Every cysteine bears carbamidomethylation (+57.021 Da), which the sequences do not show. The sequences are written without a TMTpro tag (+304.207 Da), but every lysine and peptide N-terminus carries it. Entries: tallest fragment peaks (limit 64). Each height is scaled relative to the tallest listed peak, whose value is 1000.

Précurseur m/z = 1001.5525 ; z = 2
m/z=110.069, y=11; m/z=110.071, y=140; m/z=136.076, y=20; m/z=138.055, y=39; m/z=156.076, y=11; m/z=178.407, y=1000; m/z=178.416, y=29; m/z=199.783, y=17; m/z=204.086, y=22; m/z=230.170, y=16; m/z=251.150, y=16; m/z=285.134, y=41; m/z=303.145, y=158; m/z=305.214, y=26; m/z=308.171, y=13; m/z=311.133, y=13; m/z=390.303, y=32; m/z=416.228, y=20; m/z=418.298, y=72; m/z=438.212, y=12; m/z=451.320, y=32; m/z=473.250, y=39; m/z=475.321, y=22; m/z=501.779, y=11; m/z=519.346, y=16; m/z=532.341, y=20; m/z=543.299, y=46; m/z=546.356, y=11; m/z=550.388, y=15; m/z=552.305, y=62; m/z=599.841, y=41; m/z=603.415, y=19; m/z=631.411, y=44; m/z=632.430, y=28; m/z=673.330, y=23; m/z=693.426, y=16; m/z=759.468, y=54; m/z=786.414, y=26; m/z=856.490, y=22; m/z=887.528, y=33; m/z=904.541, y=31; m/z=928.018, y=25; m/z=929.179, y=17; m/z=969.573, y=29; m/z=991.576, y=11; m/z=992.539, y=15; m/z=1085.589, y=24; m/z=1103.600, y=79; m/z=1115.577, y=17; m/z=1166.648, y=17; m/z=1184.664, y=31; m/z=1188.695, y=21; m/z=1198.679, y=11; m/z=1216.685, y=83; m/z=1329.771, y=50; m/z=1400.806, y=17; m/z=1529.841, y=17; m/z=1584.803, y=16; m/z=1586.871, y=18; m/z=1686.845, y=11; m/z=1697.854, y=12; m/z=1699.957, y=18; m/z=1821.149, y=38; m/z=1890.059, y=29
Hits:
1) IGGVQQDTILAEGLHF [secure, 99%]
Mods: only the fixed ones; Elemental formula: C84[13C]7H145N21[15N]2O27; Theoretical neutral mass: 2001.0856 Da; Share of listed intensity explained: 40%; Bonds covered: 13 of 15; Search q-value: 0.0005; Protein match: Prohibitin-2 (PHB2, Q99623); Specificity: one end was not made by the enzyme
Matched peaks:
  303.145 y2
  110.071 imm. H
  1216.685 b9
  1103.600 b8
  418.298 b1
  759.468 b5
  1329.771 b10
  631.411 b4
  285.134 y2-H2O
  473.250 y4
  887.528 b6
  390.303 a1
  786.414 y7
  305.214 whole tag
  1085.589 b8-H2O
  673.330 y6
  475.321 b2
  1188.695 a9
  416.228 y3
  532.341 b3
  603.415 a4
  1699.957 b14
  1586.871 b13
  1115.577 y10
  1529.841 b12
  1400.806 b11
  1584.803 y15
  992.539 parent-H2O^2
  308.171 internal GLH
  1198.679 b9-H2O

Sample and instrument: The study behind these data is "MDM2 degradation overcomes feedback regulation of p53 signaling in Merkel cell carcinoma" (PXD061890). The sample is from Homo sapiens. Proteins were proteolysed with trypsin. Measured on Orbitrap Fusion Lumos (HCD).